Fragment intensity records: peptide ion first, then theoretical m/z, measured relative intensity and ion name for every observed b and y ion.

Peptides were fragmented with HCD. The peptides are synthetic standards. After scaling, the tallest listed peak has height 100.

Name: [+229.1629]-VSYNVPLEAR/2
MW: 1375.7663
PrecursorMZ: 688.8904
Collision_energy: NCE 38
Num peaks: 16
175.119 50 y1
246.156 100 y2
329.239 40 b1
375.199 5 y3
416.271 22 b2
488.283 2 y4
579.334 16 b3
585.336 26 y5
684.404 16 y6
693.377 74 b4
792.445 45 b5
798.447 7 y7
961.510 5 y8
1002.582 3 b7
1048.542 24 y9
1131.625 5 b8

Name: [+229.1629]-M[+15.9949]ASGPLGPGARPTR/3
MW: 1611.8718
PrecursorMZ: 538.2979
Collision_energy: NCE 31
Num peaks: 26
175.119 89 y1
265.164 4 y4++
276.167 1 y2
300.682 4 y5++
329.193 3 y6++
373.219 45 y3
377.206 27 b1
377.720 53 y7++
406.230 38 y8++
448.243 9 b2
511.299 72 y10++
535.275 7 b3
539.809 39 y11++
583.325 46 y12++
592.296 100 b4
600.358 1 y5
618.844 99 y13++
620.837 16 b11++
657.379 4 y6
719.887 30 b13++
754.432 11 y7
802.433 24 b6
811.453 14 y8
859.455 30 b7
924.537 3 y9
1021.590 1 y10

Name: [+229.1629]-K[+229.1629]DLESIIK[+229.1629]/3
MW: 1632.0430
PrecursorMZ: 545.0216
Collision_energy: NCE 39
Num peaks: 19
294.218 6 b1++
351.731 100 b2++
376.276 33 y1
408.273 15 b3++
472.794 43 b4++
489.360 40 y2
516.310 50 b5++
572.853 30 b6++
602.444 10 y3
629.395 13 b7++
689.476 23 y4
702.455 15 b2
818.518 9 y5
931.603 15 y6
944.582 3 b4
1031.614 3 b5
1046.630 3 y7
1144.698 3 b6
1257.782 2 b7

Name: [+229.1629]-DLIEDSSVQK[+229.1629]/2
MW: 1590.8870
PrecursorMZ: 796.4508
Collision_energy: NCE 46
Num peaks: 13
345.197 100 b1
376.276 12 y1
458.281 37 b2
504.334 8 y2
571.365 14 b3
603.403 2 y3
690.435 2 y4
700.408 7 b4
777.467 3 y5
815.435 17 b5
892.494 1 y6
902.467 4 b6
989.499 2 b7

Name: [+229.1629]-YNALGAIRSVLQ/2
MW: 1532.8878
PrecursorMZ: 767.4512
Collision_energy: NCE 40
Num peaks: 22
147.076 44 y1
260.160 25 y2
393.234 60 b1
507.276 63 b2
514.317 3 y10++
544.824 40 b8++
578.314 67 b3
588.340 24 b9++
602.362 11 y5
637.875 26 b10++
691.398 45 b4
694.417 21 b11++
715.446 12 y6
748.419 64 b5
786.483 4 y7
819.456 100 b6
843.505 34 y8
932.540 26 b7
956.589 21 y9
1027.626 21 y10
1088.641 2 b8
1141.669 44 y11

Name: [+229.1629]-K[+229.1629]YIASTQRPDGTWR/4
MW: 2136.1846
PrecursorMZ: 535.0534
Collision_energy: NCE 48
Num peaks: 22
175.119 100 y1
260.137 6 y4++
294.218 30 b1++
361.198 9 y2
366.177 3 y6++
375.749 47 b2++
432.291 43 b3++
444.228 2 y7++
462.246 2 y3
467.810 29 b4++
469.622 3 b8+++
511.326 23 b5++
519.267 91 y4
540.315 8 b10+++
561.850 5 b6++
587.428 9 b1
625.879 5 b7++
634.294 14 y5
637.815 2 y11++
731.347 30 y6
750.491 4 b2
863.576 2 b3

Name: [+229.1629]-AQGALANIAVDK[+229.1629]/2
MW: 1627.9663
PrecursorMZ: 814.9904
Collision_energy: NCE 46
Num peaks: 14
301.207 84 b1
376.276 90 y1
429.266 52 b2
486.287 59 b3
491.303 23 y2
557.324 100 b4
590.371 12 y3
661.408 12 y4
670.409 59 b5
741.446 33 b6
774.492 5 y5
855.489 52 b7
968.573 9 b8
1039.610 6 b9

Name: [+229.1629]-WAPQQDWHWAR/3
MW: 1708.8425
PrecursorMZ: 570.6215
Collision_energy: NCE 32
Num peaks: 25
175.119 15 y1
246.156 10 y2
285.151 21 y4++
378.190 19 y5++
416.250 14 b1
432.235 41 y3
435.704 3 y6++
487.287 100 b2
499.733 2 y7++
569.294 44 y4
584.339 3 b3
612.289 8 y9++
639.815 6 b8++
647.807 2 y10++
712.398 27 b4
732.854 2 b9++
755.374 28 y5
768.373 2 b10++
840.457 4 b5
870.401 26 y6
955.484 31 b6
998.459 21 y7
1126.518 3 y8
1141.563 7 b7
1223.570 4 y9

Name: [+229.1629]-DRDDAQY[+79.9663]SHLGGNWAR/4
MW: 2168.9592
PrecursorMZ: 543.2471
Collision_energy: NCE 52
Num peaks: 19
175.119 70 y1
246.156 13 y2
251.153 12 b2++
308.666 28 b3++
345.197 22 b1
366.180 100 b4++
401.698 18 b5++
432.235 5 y3
465.728 63 b6++
501.298 3 b2
546.278 2 y4
587.242 10 b7++
603.300 5 y5
616.325 3 b3
660.321 41 y6
731.352 11 b4
773.405 11 y7
802.389 5 b5
930.448 5 b6

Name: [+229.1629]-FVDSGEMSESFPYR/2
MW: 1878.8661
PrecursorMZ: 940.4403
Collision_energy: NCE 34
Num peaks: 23
175.119 28 y1
377.239 62 b1
435.235 31 y3
476.307 30 b2
582.303 10 y4
591.334 100 b3
669.336 43 y5
678.366 10 b4
735.387 8 b5
798.378 6 y6
864.430 33 b6
885.410 9 y7
995.471 15 b7
1016.451 21 y8
1082.503 9 b8
1202.515 12 y10
1211.545 19 b9
1289.547 89 y11
1298.577 16 b10
1404.574 32 y12
1445.646 15 b11
1503.642 27 y13
1705.762 5 b13

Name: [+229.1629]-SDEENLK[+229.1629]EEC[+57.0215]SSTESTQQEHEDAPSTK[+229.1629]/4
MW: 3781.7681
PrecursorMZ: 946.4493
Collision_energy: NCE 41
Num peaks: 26
317.202 11 b1
376.276 33 y1
432.229 36 b2
477.323 18 y2
557.291 11 y8++
561.272 19 b3
564.355 13 y3
637.853 27 b7++
661.408 100 y4
690.314 21 b4
702.375 21 b8++
732.445 54 y5
766.896 27 b9++
804.357 23 b5
846.911 17 b10++
847.472 28 y6
890.427 14 b11++
917.441 10 b6
933.943 14 b12++
976.515 23 y7
984.467 7 b13++
1048.988 25 b14++
1092.504 15 b15++
1113.574 12 y8
1143.028 7 b16++
1207.057 8 b17++

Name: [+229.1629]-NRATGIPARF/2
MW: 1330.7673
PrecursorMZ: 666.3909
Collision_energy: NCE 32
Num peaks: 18
166.086 4 y1
322.187 4 y2
344.213 4 b1
421.756 7 b6++
470.282 4 b7++
490.277 12 y4
494.788 5 y9++
500.314 14 b2
505.801 7 b8++
571.351 5 b3
583.851 100 b9++
660.383 10 y6
672.399 4 b4
729.421 6 b5
761.430 10 y7
832.468 31 y8
842.505 40 b6
1010.594 18 b8

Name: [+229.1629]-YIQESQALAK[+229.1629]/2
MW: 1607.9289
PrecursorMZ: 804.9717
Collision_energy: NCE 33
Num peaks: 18
376.276 70 y1
393.234 100 b1
447.313 63 y2
506.318 66 b2
560.397 39 y3
631.434 43 y4
634.376 42 b3
759.493 19 y5
763.419 55 b4
846.525 55 y6
850.451 24 b5
975.567 39 y7
978.509 36 b6
1049.547 60 b7
1103.626 54 y8
1162.631 45 b8
1216.710 45 y9
1233.668 33 b9